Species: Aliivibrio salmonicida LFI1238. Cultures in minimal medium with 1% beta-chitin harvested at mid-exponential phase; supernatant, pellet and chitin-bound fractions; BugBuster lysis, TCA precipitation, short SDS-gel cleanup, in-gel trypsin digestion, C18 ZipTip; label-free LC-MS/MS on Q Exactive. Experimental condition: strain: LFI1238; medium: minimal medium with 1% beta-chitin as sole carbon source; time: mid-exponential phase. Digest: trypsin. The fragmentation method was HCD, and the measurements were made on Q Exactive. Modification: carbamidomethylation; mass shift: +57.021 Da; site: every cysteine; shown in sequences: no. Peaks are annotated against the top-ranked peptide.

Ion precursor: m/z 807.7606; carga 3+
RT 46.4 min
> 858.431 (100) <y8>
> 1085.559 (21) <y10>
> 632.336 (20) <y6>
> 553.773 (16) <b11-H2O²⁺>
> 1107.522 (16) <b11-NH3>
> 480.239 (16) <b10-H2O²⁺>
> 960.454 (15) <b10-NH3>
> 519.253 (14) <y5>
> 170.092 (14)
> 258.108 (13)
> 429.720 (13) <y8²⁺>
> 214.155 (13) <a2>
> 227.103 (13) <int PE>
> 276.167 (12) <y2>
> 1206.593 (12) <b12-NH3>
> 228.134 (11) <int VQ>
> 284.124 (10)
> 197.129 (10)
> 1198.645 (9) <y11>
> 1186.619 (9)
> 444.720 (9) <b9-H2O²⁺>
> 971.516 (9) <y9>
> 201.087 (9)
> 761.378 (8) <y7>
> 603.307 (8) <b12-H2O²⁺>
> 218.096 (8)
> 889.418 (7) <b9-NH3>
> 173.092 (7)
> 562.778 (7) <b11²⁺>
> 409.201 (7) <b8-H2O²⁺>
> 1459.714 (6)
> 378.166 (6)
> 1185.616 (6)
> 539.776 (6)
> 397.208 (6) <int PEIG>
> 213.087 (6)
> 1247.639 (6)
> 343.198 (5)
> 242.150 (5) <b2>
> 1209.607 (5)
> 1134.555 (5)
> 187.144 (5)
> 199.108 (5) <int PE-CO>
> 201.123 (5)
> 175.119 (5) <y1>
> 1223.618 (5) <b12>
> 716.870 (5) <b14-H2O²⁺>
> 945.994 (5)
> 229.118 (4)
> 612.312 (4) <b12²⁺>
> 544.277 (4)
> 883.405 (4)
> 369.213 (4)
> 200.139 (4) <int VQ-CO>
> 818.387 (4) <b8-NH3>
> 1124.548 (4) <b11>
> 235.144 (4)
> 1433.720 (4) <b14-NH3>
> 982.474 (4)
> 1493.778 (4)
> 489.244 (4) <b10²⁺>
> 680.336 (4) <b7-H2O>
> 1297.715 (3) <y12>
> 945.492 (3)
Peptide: QLGGDVQHAAFVINLPEIGGETR (very high)
Modifications: none | Chemical formula: C106H169N31O34 | Calculated mass: 2420.2448 Da | From protein: Adenine phosphoribosyltransferase (apt, B6EJ41) | Residues: 142-164 | Taxon: Aliivibrio salmonicida | Neutral mass: 2420.260 Da